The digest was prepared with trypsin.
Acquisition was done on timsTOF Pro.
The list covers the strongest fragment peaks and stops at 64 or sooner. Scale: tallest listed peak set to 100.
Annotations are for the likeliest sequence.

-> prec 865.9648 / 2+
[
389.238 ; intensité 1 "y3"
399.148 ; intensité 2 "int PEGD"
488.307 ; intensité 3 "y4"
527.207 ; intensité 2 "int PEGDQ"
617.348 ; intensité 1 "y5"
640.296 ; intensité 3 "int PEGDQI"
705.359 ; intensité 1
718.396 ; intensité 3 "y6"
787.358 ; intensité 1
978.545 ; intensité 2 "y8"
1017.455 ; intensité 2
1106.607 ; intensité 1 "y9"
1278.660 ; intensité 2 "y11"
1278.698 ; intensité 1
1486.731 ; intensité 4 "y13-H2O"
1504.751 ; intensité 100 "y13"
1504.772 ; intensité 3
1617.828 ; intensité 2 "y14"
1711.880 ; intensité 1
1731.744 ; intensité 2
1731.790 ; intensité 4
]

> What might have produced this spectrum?
LIPEGDQIFTEVELK
Probability correct: 99%